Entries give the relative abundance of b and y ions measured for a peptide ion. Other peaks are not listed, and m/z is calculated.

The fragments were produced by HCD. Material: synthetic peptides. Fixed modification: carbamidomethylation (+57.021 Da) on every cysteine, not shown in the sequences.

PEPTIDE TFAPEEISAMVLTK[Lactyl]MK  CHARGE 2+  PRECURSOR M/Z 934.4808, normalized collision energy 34
<peaks>
m/z: 147.113, rel_int: 0.06, ion: y(1)
m/z: 249.123, rel_int: 0.65, ion: b(2)
m/z: 278.153, rel_int: 0.12, ion: y(2)
m/z: 320.160, rel_int: 0.12, ion: b(3)
m/z: 417.213, rel_int: 0.01, ion: b(4)
m/z: 478.269, rel_int: 0.30, ion: y(3)
m/z: 546.256, rel_int: 0.01, ion: b(5)
m/z: 579.317, rel_int: 0.39, ion: y(4)
m/z: 597.335, rel_int: 0.01, ion: y(10)²⁺
m/z: 675.298, rel_int: 0.03, ion: b(6)
m/z: 692.401, rel_int: 0.39, ion: y(5)
m/z: 726.378, rel_int: 0.02, ion: y(12)²⁺
m/z: 774.904, rel_int: 0.10, ion: y(13)²⁺
m/z: 788.383, rel_int: 0.01, ion: b(7)
m/z: 791.470, rel_int: 0.28, ion: y(6)
m/z: 810.423, rel_int: 0.01, ion: y(14)²⁺
m/z: 922.510, rel_int: 0.34, ion: y(7)
m/z: 946.452, rel_int: 0.01, ion: b(9)
m/z: 993.547, rel_int: 0.34, ion: y(8)
m/z: 1080.579, rel_int: 1.00, ion: y(9)
m/z: 1193.663, rel_int: 0.37, ion: y(10)
m/z: 1322.706, rel_int: 0.31, ion: y(11)
m/z: 1451.748, rel_int: 0.18, ion: y(12)
m/z: 1548.801, rel_int: 0.31, ion: y(13)
m/z: 1619.838, rel_int: 0.06, ion: y(14)
</peaks>

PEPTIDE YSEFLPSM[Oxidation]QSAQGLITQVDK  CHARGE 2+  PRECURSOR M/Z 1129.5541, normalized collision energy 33
<peaks>
m/z: 147.113, rel_int: 0.28, ion: y(1)
m/z: 251.103, rel_int: 0.46, ion: b(2)
m/z: 262.140, rel_int: 0.43, ion: y(2)
m/z: 361.208, rel_int: 0.50, ion: y(3)
m/z: 380.145, rel_int: 1.00, ion: b(3)
m/z: 489.267, rel_int: 0.30, ion: y(4)
m/z: 527.214, rel_int: 0.54, ion: b(4)
m/z: 590.314, rel_int: 0.94, ion: y(5)
m/z: 640.298, rel_int: 0.14, ion: b(5)
m/z: 703.398, rel_int: 0.45, ion: y(6)
m/z: 809.909, rel_int: 0.47, ion: y(15)²⁺
m/z: 816.483, rel_int: 0.12, ion: y(7)
m/z: 873.504, rel_int: 0.86, ion: y(8)
m/z: 1001.563, rel_int: 0.31, ion: y(9)
m/z: 1072.600, rel_int: 0.36, ion: y(10)
m/z: 1159.632, rel_int: 0.60, ion: y(11)
m/z: 1287.690, rel_int: 0.25, ion: y(12)
m/z: 1521.758, rel_int: 0.16, ion: y(14)
m/z: 1618.811, rel_int: 0.99, ion: y(15)
</peaks>

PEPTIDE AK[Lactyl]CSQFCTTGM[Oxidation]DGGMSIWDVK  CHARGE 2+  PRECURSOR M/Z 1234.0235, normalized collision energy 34
<peaks>
m/z: 147.113, rel_int: 0.56, ion: y(1)
m/z: 246.181, rel_int: 0.98, ion: y(2)
m/z: 272.160, rel_int: 1.00, ion: b(2)
m/z: 547.287, rel_int: 0.54, ion: y(4)
</peaks>

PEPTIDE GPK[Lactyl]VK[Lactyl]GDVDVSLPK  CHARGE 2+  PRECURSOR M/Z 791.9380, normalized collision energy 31
<peaks>
m/z: 147.113, rel_int: 0.13, ion: y(1)
m/z: 155.081, rel_int: 0.10, ion: b(2)
m/z: 244.166, rel_int: 0.65, ion: y(2)
m/z: 355.198, rel_int: 1.00, ion: b(3)
m/z: 357.250, rel_int: 0.05, ion: y(3)
m/z: 413.719, rel_int: 0.01, ion: b(7)²⁺
m/z: 444.282, rel_int: 0.12, ion: y(4)
m/z: 454.266, rel_int: 0.22, ion: b(4)
m/z: 465.251, rel_int: 0.01, ion: y(9)²⁺
m/z: 543.350, rel_int: 0.08, ion: y(5)
m/z: 565.309, rel_int: 0.01, ion: y(10)²⁺
m/z: 570.301, rel_int: 0.01, ion: b(10)²⁺
m/z: 614.843, rel_int: 0.01, ion: y(11)²⁺
m/z: 654.382, rel_int: 0.11, ion: b(5)
m/z: 658.377, rel_int: 0.06, ion: y(6)
m/z: 711.404, rel_int: 0.01, ion: b(6)
m/z: 714.901, rel_int: 0.01, ion: y(12)²⁺
m/z: 757.445, rel_int: 0.04, ion: y(7)
m/z: 763.427, rel_int: 0.06, ion: y(13)²⁺
m/z: 826.430, rel_int: 0.03, ion: b(7)
m/z: 872.472, rel_int: 0.03, ion: y(8)
m/z: 925.499, rel_int: 0.03, ion: b(8)
m/z: 929.494, rel_int: 0.28, ion: y(9)
m/z: 1040.526, rel_int: 0.03, ion: b(9)
m/z: 1129.610, rel_int: 0.32, ion: y(10)
m/z: 1139.594, rel_int: 0.01, ion: b(10)
m/z: 1226.626, rel_int: 0.01, ion: b(11)
m/z: 1228.678, rel_int: 0.18, ion: y(11)
m/z: 1339.710, rel_int: 0.01, ion: b(12)
m/z: 1428.794, rel_int: 0.02, ion: y(12)
</peaks>

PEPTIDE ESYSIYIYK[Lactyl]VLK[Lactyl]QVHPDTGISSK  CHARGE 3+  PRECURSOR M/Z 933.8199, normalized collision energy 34
<peaks>
m/z: 147.113, rel_int: 0.55, ion: y(1)
m/z: 321.177, rel_int: 0.17, ion: y(3)
m/z: 592.330, rel_int: 0.27, ion: y(6)
m/z: 804.410, rel_int: 1.00, ion: y(8)
m/z: 941.469, rel_int: 0.44, ion: y(9)
m/z: 972.525, rel_int: 0.31, ion: y(16)²⁺
m/z: 1040.537, rel_int: 0.28, ion: y(10)
m/z: 1168.596, rel_int: 0.29, ion: y(11)
m/z: 1368.712, rel_int: 0.22, ion: y(12)
m/z: 1481.796, rel_int: 0.38, ion: y(13)
</peaks>

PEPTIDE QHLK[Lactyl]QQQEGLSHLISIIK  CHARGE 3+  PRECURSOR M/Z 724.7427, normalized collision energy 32
<peaks>
m/z: 147.113, rel_int: 1.00, ion: y(1)
m/z: 187.144, rel_int: 0.05, ion: y(3)²⁺
m/z: 260.197, rel_int: 0.28, ion: y(2)
m/z: 266.125, rel_int: 0.12, ion: b(2)
m/z: 290.166, rel_int: 0.07, ion: b(4)²⁺
m/z: 354.195, rel_int: 0.09, ion: b(5)²⁺
m/z: 373.281, rel_int: 0.02, ion: y(3)
m/z: 379.209, rel_int: 0.26, ion: b(3)
m/z: 412.274, rel_int: 0.17, ion: y(7)²⁺
m/z: 418.225, rel_int: 0.14, ion: b(6)²⁺
m/z: 455.790, rel_int: 0.12, ion: y(8)²⁺
m/z: 460.313, rel_int: 0.19, ion: y(4)
m/z: 482.254, rel_int: 0.04, ion: b(7)²⁺
m/z: 512.332, rel_int: 0.01, ion: y(9)²⁺
m/z: 540.842, rel_int: 0.05, ion: y(10)²⁺
m/z: 573.397, rel_int: 0.05, ion: y(5)
m/z: 579.325, rel_int: 0.07, ion: b(4)
m/z: 669.393, rel_int: 0.08, ion: y(12)²⁺
m/z: 686.481, rel_int: 0.10, ion: y(6)
m/z: 707.383, rel_int: 0.33, ion: b(5)
m/z: 733.422, rel_int: 0.13, ion: y(13)²⁺
m/z: 800.416, rel_int: 0.04, ion: b(13)²⁺
m/z: 823.540, rel_int: 0.03, ion: y(7)
m/z: 835.442, rel_int: 0.24, ion: b(6)
m/z: 856.958, rel_int: 0.02, ion: b(14)²⁺
m/z: 897.510, rel_int: 0.04, ion: y(15)²⁺
m/z: 910.572, rel_int: 0.20, ion: y(8)
m/z: 954.052, rel_int: 0.11, ion: y(16)²⁺
m/z: 963.501, rel_int: 0.01, ion: b(7)
m/z: 1092.543, rel_int: 0.03, ion: b(8)
m/z: 1209.720, rel_int: 0.09, ion: y(11)
m/z: 1337.779, rel_int: 0.12, ion: y(12)
m/z: 1465.837, rel_int: 0.02, ion: y(13)
</peaks>

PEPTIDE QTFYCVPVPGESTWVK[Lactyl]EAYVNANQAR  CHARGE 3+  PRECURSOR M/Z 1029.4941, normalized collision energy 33
<peaks>
m/z: 175.119, rel_int: 0.48, ion: y(1)
m/z: 230.114, rel_int: 0.14, ion: b(2)
m/z: 246.156, rel_int: 0.13, ion: y(2)
m/z: 374.215, rel_int: 0.14, ion: y(3)
m/z: 377.182, rel_int: 0.17, ion: b(3)
m/z: 488.258, rel_int: 0.27, ion: y(4)
m/z: 540.245, rel_int: 0.12, ion: b(4)
m/z: 559.295, rel_int: 0.23, ion: y(5)
m/z: 668.336, rel_int: 0.07, ion: y(11)²⁺
m/z: 673.338, rel_int: 0.95, ion: y(6)
m/z: 772.406, rel_int: 0.80, ion: y(7)
m/z: 935.469, rel_int: 0.96, ion: y(8)
m/z: 1006.506, rel_int: 0.95, ion: y(9)
m/z: 1046.508, rel_int: 0.15, ion: y(18)²⁺
m/z: 1135.549, rel_int: 1.00, ion: y(10)
m/z: 1300.112, rel_int: 0.08, ion: b(22)²⁺
m/z: 1335.665, rel_int: 0.92, ion: y(11)
m/z: 1434.734, rel_int: 0.45, ion: y(12)
m/z: 1620.813, rel_int: 0.21, ion: y(13)
</peaks>

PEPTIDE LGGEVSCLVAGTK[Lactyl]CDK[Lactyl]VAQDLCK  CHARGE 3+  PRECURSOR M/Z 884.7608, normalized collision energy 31
<peaks>
m/z: 147.113, rel_int: 1.00, ion: y(1)
m/z: 171.113, rel_int: 0.28, ion: b(2)
m/z: 228.134, rel_int: 0.22, ion: b(3)
m/z: 357.177, rel_int: 0.96, ion: b(4)
m/z: 367.679, rel_int: 0.31, ion: y(6)²⁺
m/z: 456.245, rel_int: 0.70, ion: b(5)
m/z: 543.277, rel_int: 0.37, ion: b(6)
m/z: 703.308, rel_int: 0.68, ion: b(7)
m/z: 805.382, rel_int: 0.06, ion: y(12)²⁺
m/z: 810.374, rel_int: 0.13, ion: b(15)²⁺
m/z: 816.392, rel_int: 0.25, ion: b(8)
m/z: 833.892, rel_int: 0.09, ion: y(13)²⁺
m/z: 910.432, rel_int: 0.15, ion: b(16)²⁺
m/z: 915.460, rel_int: 0.09, ion: b(9)
m/z: 975.487, rel_int: 0.03, ion: y(16)²⁺
m/z: 1033.535, rel_int: 0.25, ion: y(8)
m/z: 1059.514, rel_int: 0.13, ion: b(19)²⁺
m/z: 1099.019, rel_int: 0.05, ion: y(18)²⁺
m/z: 1148.562, rel_int: 0.02, ion: y(9)
m/z: 1213.074, rel_int: 0.19, ion: y(20)²⁺
m/z: 1308.592, rel_int: 0.10, ion: y(10)
m/z: 1504.713, rel_int: 0.02, ion: b(14)
</peaks>

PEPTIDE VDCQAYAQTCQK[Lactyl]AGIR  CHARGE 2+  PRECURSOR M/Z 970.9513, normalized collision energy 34
<peaks>
m/z: 175.119, rel_int: 1.00, ion: y(1)
m/z: 215.103, rel_int: 0.53, ion: b(2)
m/z: 345.224, rel_int: 0.31, ion: y(3)
m/z: 416.262, rel_int: 0.66, ion: y(4)
m/z: 616.378, rel_int: 0.52, ion: y(5)
m/z: 744.436, rel_int: 0.38, ion: y(6)
</peaks>

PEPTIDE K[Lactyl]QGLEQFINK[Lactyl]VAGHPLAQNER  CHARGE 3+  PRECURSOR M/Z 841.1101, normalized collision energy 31
<peaks>
m/z: 175.119, rel_int: 0.36, ion: y(1)
m/z: 304.162, rel_int: 0.04, ion: y(2)
m/z: 309.154, rel_int: 0.01, ion: y(5)²⁺
m/z: 329.182, rel_int: 0.71, ion: b(2)
m/z: 386.203, rel_int: 0.27, ion: b(3)
m/z: 418.204, rel_int: 0.05, ion: y(3)
m/z: 482.752, rel_int: 0.06, ion: y(8)²⁺
m/z: 499.287, rel_int: 0.12, ion: b(4)
m/z: 511.262, rel_int: 0.03, ion: y(9)²⁺
m/z: 546.263, rel_int: 0.04, ion: y(4)
m/z: 546.781, rel_int: 0.01, ion: y(10)²⁺
m/z: 596.315, rel_int: 0.09, ion: y(11)²⁺
m/z: 617.300, rel_int: 0.12, ion: y(5)
m/z: 628.330, rel_int: 0.03, ion: b(5)
m/z: 665.854, rel_int: 0.01, ion: b(10)²⁺
m/z: 696.373, rel_int: 0.06, ion: y(12)²⁺
m/z: 730.384, rel_int: 0.07, ion: y(6)
m/z: 753.395, rel_int: 0.26, ion: y(13)²⁺
m/z: 756.389, rel_int: 0.02, ion: b(6)
m/z: 809.937, rel_int: 0.18, ion: y(14)²⁺
m/z: 827.437, rel_int: 1.00, ion: y(7)
m/z: 883.471, rel_int: 0.15, ion: y(15)²⁺
m/z: 903.457, rel_int: 0.03, ion: b(7)
m/z: 947.500, rel_int: 0.39, ion: y(16)²⁺
m/z: 1012.021, rel_int: 0.18, ion: y(17)²⁺
m/z: 1021.517, rel_int: 0.25, ion: y(9)
m/z: 1068.563, rel_int: 0.05, ion: y(18)²⁺
m/z: 1092.554, rel_int: 0.33, ion: y(10)
m/z: 1097.074, rel_int: 0.22, ion: y(19)²⁺
m/z: 1109.584, rel_int: 0.05, ion: b(19)²⁺
m/z: 1161.104, rel_int: 0.02, ion: y(20)²⁺
m/z: 1191.623, rel_int: 0.17, ion: y(11)
m/z: 1330.700, rel_int: 0.01, ion: b(10)
m/z: 1391.739, rel_int: 0.11, ion: y(12)
m/z: 1505.782, rel_int: 0.02, ion: y(13)
m/z: 1618.866, rel_int: 0.04, ion: y(14)
</peaks>